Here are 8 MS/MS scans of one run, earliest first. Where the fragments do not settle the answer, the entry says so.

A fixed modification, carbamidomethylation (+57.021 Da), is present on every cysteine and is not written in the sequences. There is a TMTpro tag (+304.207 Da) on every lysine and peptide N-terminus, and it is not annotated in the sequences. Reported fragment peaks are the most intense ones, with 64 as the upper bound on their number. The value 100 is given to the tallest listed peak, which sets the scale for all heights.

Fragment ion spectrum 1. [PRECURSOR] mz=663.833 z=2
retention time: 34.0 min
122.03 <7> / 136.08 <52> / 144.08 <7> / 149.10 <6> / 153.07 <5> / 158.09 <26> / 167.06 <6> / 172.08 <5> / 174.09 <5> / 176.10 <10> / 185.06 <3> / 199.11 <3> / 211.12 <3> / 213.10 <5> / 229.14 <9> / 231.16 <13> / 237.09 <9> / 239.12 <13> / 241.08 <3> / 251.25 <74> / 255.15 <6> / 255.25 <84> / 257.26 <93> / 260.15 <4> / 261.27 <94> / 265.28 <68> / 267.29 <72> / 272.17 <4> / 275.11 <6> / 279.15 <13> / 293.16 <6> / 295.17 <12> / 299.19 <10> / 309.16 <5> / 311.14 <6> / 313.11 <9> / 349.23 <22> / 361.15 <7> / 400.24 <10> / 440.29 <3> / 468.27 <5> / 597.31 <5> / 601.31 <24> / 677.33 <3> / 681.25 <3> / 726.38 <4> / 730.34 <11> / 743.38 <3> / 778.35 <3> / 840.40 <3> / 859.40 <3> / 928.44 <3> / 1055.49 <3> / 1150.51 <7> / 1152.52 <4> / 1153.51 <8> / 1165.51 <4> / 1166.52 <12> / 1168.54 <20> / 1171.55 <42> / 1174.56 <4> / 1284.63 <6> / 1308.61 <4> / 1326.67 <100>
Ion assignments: 272.17 (y2+), 400.24 (y3+), 601.31 (y5+), 730.34 (y6+), 859.40 (y7+), 468.27 (b1+), 597.31 (b2+), 726.38 (b3+), 840.40 (b4+), 1055.49 (b6+), 255.15 (y2-NH3+), 440.29 (a1+), 1326.67 (p+), 136.08 (Imm-Y)
Call: YEENSQPR (moderate)

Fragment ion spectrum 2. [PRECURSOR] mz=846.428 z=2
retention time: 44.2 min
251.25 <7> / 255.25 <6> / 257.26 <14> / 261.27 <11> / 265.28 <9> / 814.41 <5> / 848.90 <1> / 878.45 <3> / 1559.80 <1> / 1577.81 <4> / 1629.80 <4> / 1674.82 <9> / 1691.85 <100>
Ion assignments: 814.41 (y7+), 878.45 (b5+), 1559.80 (b11+), 1691.85 (p+)
Call: QTTQDAPEEVRN (weak)

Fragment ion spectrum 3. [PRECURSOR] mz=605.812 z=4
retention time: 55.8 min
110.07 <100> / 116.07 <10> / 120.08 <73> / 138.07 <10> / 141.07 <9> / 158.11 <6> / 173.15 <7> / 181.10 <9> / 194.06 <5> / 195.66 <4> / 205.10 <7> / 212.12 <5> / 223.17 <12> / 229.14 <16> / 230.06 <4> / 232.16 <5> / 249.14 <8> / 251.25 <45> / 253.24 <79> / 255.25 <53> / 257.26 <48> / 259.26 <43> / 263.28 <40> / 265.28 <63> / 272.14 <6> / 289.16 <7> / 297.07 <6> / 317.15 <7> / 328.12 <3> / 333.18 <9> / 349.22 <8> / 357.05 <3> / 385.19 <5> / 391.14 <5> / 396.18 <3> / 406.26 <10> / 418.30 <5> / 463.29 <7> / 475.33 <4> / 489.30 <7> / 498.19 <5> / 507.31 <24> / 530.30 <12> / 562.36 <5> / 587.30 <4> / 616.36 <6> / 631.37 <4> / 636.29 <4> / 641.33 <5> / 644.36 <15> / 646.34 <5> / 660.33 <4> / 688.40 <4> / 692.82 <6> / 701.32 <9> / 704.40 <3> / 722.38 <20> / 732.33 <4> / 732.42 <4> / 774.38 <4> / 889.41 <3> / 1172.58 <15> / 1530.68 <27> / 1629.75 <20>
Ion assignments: 289.16 (y2+), 530.30 (y4+), 774.38 (y6+), 1172.58 (y10+), 701.32 (y13++), 1530.68 (y14+), 1629.75 (y15+), 406.26 (b1+), 507.31 (b2+), 644.36 (b3+), 660.33 (b10++), 272.14 (y2-NH3+), 692.82 (y13-NH3++), 489.30 (b2-H2O+), 616.36 (a3+), 110.07 (Imm-H), 120.08 (Imm-F)
Call: TTHFVEGGN[Deamidated]AGNREDQINR (weak)

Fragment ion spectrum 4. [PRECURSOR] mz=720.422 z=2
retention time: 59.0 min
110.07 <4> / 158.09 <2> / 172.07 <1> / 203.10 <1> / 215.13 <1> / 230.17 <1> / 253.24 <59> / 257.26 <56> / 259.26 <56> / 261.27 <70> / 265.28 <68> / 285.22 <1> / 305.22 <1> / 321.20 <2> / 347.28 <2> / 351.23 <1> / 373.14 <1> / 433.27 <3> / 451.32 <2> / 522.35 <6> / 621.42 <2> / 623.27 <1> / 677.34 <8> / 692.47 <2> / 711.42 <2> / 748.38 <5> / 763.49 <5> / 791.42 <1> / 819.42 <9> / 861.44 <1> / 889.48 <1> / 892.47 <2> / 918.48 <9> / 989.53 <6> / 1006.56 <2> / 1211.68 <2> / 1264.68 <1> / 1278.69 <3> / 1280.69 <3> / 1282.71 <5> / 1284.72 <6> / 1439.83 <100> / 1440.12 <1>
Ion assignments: 451.32 (y1+), 522.35 (y2+), 621.42 (y3+), 692.47 (y4+), 763.49 (y5+), 433.27 (b1+), 677.34 (b3+), 748.38 (b4+), 819.42 (b5+), 918.48 (b6+), 989.53 (b7+), 791.42 (a5+), 711.42 (p-H2O++), 1439.83 (p+)
Call: QEDAAVAK (strong)

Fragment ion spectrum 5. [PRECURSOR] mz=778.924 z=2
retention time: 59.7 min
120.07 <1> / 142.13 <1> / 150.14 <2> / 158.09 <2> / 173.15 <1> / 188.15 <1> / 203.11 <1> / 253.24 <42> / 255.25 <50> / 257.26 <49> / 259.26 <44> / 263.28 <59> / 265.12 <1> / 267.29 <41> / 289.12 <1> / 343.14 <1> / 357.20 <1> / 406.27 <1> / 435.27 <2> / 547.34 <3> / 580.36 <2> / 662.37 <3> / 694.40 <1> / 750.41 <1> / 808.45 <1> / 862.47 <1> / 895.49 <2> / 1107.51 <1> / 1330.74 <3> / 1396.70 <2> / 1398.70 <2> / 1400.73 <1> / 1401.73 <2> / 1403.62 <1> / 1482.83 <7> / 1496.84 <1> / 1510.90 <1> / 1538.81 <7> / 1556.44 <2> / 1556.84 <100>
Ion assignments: 580.36 (y2+), 694.40 (y3+), 808.45 (y4+), 895.49 (y5+), 547.34 (b2+), 662.37 (b3+), 406.27 (a1+), 1556.84 (p+)
Call: ELDSNNEK (moderate)

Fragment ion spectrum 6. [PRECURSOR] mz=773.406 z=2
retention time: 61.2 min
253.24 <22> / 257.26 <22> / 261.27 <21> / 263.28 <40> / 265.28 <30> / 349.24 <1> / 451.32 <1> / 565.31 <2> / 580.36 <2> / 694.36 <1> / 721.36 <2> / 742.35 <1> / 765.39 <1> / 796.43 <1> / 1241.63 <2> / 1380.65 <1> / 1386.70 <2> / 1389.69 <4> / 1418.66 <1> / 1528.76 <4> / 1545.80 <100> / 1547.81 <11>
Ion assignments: 451.32 (y1+), 580.36 (y2+), 796.43 (y4+), 565.31 (b2+), 1545.80 (p+)
Call: MEGAGTDEK (moderate)

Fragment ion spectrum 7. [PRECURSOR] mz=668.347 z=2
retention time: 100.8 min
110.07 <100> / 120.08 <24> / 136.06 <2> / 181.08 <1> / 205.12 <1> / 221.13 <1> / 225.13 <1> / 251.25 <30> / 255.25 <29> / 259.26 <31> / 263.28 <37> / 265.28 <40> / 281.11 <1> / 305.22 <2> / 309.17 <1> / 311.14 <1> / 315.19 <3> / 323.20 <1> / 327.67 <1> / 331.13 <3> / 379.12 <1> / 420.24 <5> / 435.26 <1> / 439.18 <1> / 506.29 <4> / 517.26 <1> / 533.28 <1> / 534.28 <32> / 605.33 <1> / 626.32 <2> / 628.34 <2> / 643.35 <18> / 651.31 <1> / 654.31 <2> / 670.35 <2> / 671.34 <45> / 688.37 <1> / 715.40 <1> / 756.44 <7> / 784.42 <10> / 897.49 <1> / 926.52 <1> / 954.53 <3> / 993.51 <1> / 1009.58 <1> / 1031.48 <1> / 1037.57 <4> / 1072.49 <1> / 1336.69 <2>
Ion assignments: 281.11 (y2+), 439.18 (y4+), 420.24 (b1+), 534.28 (b2+), 671.34 (b3+), 784.42 (b4+), 954.53 (b6+), 517.26 (b2-NH3+), 654.31 (b3-NH3+), 1037.57 (b7-H2O+), 506.29 (a2+), 643.35 (a3+), 110.07 (Imm-H), 120.08 (Imm-F), 305.22 (intact tag)
Call: DNHLLGTFD (very strong)

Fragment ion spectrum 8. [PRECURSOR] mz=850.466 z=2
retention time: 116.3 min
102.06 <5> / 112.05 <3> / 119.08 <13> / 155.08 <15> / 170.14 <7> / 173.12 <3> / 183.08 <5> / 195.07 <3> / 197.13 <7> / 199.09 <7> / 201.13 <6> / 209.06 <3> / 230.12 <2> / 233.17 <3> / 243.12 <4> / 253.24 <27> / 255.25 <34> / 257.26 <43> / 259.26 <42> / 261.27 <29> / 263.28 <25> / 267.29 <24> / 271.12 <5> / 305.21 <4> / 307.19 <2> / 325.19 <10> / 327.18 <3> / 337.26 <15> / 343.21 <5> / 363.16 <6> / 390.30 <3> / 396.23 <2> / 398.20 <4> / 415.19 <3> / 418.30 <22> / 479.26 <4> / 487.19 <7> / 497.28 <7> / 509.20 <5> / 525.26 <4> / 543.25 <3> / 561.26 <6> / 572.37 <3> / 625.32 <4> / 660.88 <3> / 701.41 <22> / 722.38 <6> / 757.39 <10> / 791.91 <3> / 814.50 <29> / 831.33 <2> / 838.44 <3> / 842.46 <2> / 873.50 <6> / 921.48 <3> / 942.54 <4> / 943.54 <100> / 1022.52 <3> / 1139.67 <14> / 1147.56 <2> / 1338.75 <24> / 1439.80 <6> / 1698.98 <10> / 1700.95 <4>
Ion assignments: 561.26 (y5+), 757.39 (y7+), 418.30 (b1+), 572.37 (b3+), 701.41 (b4+), 814.50 (b5+), 943.54 (b6+), 1139.67 (b8+), 1338.75 (b10+), 1439.80 (b11+), 415.19 (y4-H2O+), 543.25 (y5-H2O+), 390.30 (a1+), 325.19 (internal-PVQ), 396.23 (internal-PVQA), 305.21 (intact tag)
Call: LPGELEPVQATQN (very strong)

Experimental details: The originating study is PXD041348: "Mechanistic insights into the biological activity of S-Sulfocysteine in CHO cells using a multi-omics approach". Sample: Cricetulus griseus. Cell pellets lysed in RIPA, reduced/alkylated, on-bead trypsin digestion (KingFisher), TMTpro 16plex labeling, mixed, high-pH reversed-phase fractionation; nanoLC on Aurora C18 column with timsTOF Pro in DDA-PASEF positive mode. Conditions of this sample: run type: fraction series; strain: CHO-K1 GS; material: cells; extract: tryptic peptides, high pH reversed-phase fraction; fraction: fraction 1. The proteins underwent trypsin digestion. Mass spectrometer used: timsTOF Pro.